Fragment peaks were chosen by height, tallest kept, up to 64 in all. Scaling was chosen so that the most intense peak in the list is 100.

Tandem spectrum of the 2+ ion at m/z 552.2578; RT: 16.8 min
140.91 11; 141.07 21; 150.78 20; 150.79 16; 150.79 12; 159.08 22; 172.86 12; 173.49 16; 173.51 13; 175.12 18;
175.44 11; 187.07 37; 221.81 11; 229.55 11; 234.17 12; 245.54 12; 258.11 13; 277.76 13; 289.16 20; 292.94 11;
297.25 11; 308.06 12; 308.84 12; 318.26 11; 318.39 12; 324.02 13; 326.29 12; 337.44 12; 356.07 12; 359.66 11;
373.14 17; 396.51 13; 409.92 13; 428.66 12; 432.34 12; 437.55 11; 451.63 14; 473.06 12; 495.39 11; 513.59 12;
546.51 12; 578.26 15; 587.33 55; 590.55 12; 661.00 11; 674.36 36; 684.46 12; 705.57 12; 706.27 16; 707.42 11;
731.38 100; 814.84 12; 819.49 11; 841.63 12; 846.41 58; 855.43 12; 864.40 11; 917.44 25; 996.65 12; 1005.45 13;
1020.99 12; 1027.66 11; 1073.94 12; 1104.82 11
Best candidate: ADADGSGQLNR
P(correct): 0.99
Modified residues: none | Elemental formula: C42H70N16O19 | Calculated monoisotopic mass: 1102.5003 Da | Precursor error: +0.7 ppm | Share of listed intensity explained: 38% | Bond coverage: 7 of 10 | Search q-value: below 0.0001 | Neutral mass: 1102.501 Da
Matched peaks: 175.12 = y1, 289.16 = y2, 587.33 = y5, 674.36 = y6, 731.38 = y7, 846.41 = y8, 917.44 = y9, 187.07 = b2, 258.11 = b3, 373.14 = b4, 159.08 = a2

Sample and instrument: The biological source of the sample is Chlamydomonas reinhardtii. Sample details: material: soluble secretome of mating gametes; extract: SDS-PAGE gel slice, tryptic digest. The proteins had been digested by trypsin. The measurements were made on Orbitrap Fusion.